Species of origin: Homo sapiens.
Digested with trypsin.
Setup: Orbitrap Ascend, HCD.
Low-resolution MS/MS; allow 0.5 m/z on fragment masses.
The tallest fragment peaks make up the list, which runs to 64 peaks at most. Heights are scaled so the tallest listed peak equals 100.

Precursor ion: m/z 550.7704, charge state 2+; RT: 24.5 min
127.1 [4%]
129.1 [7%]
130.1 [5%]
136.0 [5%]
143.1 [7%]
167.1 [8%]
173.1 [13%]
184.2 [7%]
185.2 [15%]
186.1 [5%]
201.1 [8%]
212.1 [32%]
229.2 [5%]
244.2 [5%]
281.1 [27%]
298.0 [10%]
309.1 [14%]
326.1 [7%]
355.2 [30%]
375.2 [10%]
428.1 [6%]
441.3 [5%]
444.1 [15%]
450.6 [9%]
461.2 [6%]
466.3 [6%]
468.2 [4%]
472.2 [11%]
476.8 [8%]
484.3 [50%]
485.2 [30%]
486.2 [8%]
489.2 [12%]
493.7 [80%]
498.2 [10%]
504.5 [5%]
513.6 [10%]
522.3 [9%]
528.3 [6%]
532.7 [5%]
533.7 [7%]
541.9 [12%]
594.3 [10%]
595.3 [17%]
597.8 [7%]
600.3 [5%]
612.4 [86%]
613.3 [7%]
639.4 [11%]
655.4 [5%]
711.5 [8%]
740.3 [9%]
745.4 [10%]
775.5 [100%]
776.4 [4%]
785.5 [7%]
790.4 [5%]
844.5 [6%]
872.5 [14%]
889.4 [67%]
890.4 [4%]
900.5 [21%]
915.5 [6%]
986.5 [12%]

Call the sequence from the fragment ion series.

Neutral precursor mass: 1099.526 Da, from m/z 550.7704 at charge 2+.

We read the y series from the C-terminus, starting from water plus a proton (19.018):
y? 185.2: +166.2 = an open gap
y? 355.2: +170.0 = a gap that could be A + V, or G + L/I
y? 484.3: +129.1 = E
y? 612.4: +128.1 = K/Q
y? 775.5: +163.1 = Y
y? 889.4: +113.9 = N
y? 986.5: +97.1 = P
From the last y ion up to MH+: 114.0 = tentatively N, or G + G

From the N-terminus, the b series, with one proton (1.007) as its origin:
b? 212.1: +211.1 = a gap that could be N + P
b? 326.1: +114.0 = N
b? 489.2: +163.1 = Y

Together the steps give [114.0 Da]PNY(K/Q)E[170.0 Da][166.2 Da], with each open stretch written as its mass.

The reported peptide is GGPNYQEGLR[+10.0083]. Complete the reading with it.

GG weighs 114.043, for the gap of 114.0.
GL weighs 170.106, for the gap of 170.0.
R[+10.0083] weighs 166.109, for the gap of 166.2.
The peptide's calculated mass is 1099.529 Da.

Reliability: 99%
Assigned peaks:
136.0	Imm-Y
167.1	y1-H2O
184.2	a3
185.2	y1
212.1	b3
281.1	y2-NH3
309.1	b4-NH3
326.1	b4
355.2	y3
461.2	a5
466.3	y4-H2O
472.2	b5-NH3
484.3	y4
489.2	b5
493.7	y8^2+
522.3	y9^2+
541.9	prec-H2O^2+
594.3	y5-H2O
595.3	y5-NH3
600.3	b6-NH3
612.4	y5
613.3	y5 M+1
775.5	y6
776.4	y6 M+1
785.5	b8-H2O
872.5	y7-NH3
889.4	y7
890.4	y7 M+1
986.5	y8